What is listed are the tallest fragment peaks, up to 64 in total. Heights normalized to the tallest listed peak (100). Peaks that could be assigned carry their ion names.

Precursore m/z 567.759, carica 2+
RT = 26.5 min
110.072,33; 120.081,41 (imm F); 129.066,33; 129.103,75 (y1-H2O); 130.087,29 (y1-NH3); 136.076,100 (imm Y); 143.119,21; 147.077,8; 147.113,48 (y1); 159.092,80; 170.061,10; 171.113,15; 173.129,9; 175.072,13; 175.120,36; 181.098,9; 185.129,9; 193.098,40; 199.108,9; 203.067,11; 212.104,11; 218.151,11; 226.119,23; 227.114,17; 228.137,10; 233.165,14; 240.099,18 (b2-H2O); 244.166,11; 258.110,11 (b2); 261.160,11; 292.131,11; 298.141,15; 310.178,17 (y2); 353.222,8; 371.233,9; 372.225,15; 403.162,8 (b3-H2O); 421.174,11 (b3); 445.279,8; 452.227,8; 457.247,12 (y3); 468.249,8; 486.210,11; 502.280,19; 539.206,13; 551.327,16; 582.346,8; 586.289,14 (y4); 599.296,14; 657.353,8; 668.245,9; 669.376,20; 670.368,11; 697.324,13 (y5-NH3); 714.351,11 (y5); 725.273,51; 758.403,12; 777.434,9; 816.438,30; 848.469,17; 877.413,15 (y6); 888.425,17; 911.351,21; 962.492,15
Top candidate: EQYQEFYK - 0.99
Modifications: none | Elemental formula: C53H71N11O17 | Monoisotopic mass: 1133.5029 Da | Cleavages seen: 6 of 7 | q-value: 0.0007 | Observed mass: 1133.503 Da

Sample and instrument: Cleavage enzyme: trypsin. Fragmented using HCD.